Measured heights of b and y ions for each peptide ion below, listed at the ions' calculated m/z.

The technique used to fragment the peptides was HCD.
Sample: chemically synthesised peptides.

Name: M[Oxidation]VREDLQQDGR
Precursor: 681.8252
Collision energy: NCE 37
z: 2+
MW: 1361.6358
"m/z","RelativeIntensity (%)","annotation"
"175.119","10.0","y1"
"232.140","100.0","y2"
"247.111","1.7","b2"
"347.167","4.8","y3"
"475.226","5.0","y4"
"558.773","2.9","y9(2+)"
"566.259","2.6","b9(2+)"
"603.284","6.5","y5"
"608.307","13.3","y10(2+)"
"647.282","9.1","b5"
"716.369","28.1","y6"
"760.366","3.8","b6"
"831.396","10.7","y7"
"888.424","3.4","b7"
"960.438","13.7","y8"
"1131.510","6.0","b9"
//

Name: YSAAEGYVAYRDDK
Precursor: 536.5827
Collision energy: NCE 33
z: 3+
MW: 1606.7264
"m/z","RelativeIntensity (%)","annotation"
"147.113","79.5","y1"
"251.103","50.2","b2"
"262.140","53.9","y2"
"322.140","9.1","b3"
"377.167","9.4","y3"
"393.177","9.6","b4"
"433.722","11.8","y7(2+)"
"515.254","29.3","y8(2+)"
"543.764","37.0","y9(2+)"
"608.286","44.1","y10(2+)"
"643.804","66.8","y11(2+)"
"679.323","100.0","y12(2+)"
"696.331","35.3","y5"
"722.839","81.9","y13(2+)"
"767.368","78.4","y6"
"841.373","12.9","b8"
"866.437","64.6","y7"
"1029.500","14.3","y8"
"1086.521","32.0","y9"
"1215.564","12.0","y10"
//

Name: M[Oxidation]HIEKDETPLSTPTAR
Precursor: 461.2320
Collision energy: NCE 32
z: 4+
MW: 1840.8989
"m/z","RelativeIntensity (%)","annotation"
"175.119","24.3","y1"
"222.632","44.8","y4(2+)"
"246.156","9.0","y2"
"273.156","1.9","y5(2+)"
"285.102","15.4","b2"
"347.204","38.2","y3"
"385.679","2.8","b6(2+)"
"398.186","10.8","b3"
"444.257","100.0","y4"
"450.200","2.1","b7(2+)"
"500.724","22.0","b8(2+)"
"527.228","9.0","b4"
"545.304","4.1","y5"
"549.250","17.8","b9(2+)"
"605.792","4.9","b10(2+)"
"632.336","13.5","y6"
"1000.440","6.4","b8"
//

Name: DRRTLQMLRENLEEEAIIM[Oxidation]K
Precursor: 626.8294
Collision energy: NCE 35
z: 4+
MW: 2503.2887
"m/z","RelativeIntensity (%)","annotation"
"147.113","36.9","y1"
"214.622","1.1","b3(2+)"
"294.148","27.6","y2"
"390.889","1.3","b9(3+)"
"407.232","8.5","y3"
"428.236","1.4","b3"
"451.237","1.0","b7(2+)"
"507.779","1.3","b8(2+)"
"529.284","1.4","b4"
"552.626","6.2","b13(3+)"
"585.830","1.6","b9(2+)"
"591.353","1.6","y5"
"595.641","13.6","b14(3+)"
"638.655","52.7","b15(3+)"
"662.334","100.0","b16(3+)"
"700.029","31.3","b17(3+)"
"720.396","1.7","y6"
"737.723","5.4","b18(3+)"
"770.427","1.8","b6"
"802.422","2.6","y13(2+)"
"828.436","1.8","b13(2+)"
"849.439","1.8","y7"
"957.479","6.2","b15(2+)"
"992.997","18.8","b16(2+)"
"1049.539","7.6","b17(2+)"
//

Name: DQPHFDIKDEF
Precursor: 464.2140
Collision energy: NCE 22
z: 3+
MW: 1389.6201
"m/z","RelativeIntensity (%)","annotation"
"166.086","19.6","y1"
"244.093","18.1","b2"
"457.219","0.9","y7(2+)"
"478.204","0.7","b4"
"525.748","4.8","y8(2+)"
"538.251","2.1","y4"
"574.275","100.0","y9(2+)"
"613.278","1.0","b10(2+)"
"638.304","0.6","y10(2+)"
"651.335","1.8","y5"
"766.362","1.6","y6"
"913.430","2.8","y7"
//

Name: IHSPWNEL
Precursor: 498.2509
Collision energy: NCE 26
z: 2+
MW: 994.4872
"m/z","RelativeIntensity (%)","annotation"
"132.102","75.1","y1"
"251.150","30.7","b2"
"261.145","18.8","y2"
"311.161","27.6","b5(2+)"
"338.182","36.4","b3"
"368.182","25.4","b6(2+)"
"375.187","7.7","y3"
"432.704","37.8","b7(2+)"
"435.235","4.5","b4"
"621.314","47.1","b5"
"735.357","89.4","b6"
"745.352","4.1","y6"
"864.400","100.0","b7"
//